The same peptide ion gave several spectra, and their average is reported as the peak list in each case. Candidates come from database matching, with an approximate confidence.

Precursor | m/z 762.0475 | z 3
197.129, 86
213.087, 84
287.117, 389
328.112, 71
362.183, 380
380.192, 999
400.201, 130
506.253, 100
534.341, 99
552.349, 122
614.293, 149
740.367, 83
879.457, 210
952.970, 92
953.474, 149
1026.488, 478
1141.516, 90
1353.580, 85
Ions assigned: 287.117 = y2, 400.201 = y3, 614.293 = y5, 1026.488 = y9, 1141.516 = y10, 1353.580 = y12, 952.970 = y17^2, 380.192 = b3, 362.183 = b3-H2O, 197.129 = internal PV, 213.087 = internal PD, 328.112 = internal PDD, 552.349 = internal PVLKN, 953.474 = y17^2+i
Leading candidate: ELHPVLKNPDDPDTVDVIMH (prob. 0.90)
Theoretical neutral mass: 2283.1205 Da
Bonds covered: 7 of 19
Protein: Filaggrin-2 (FLG2, Q5D862)
Residues: 40-59
Protein's organism: Homo sapiens
Stretches of unproven order: E1-H3, P4-N8, P9-D10, P12-V15, D16-V17, M19-H20

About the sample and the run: Material from Homo sapiens was analysed. Method used for fragmentation: HCD.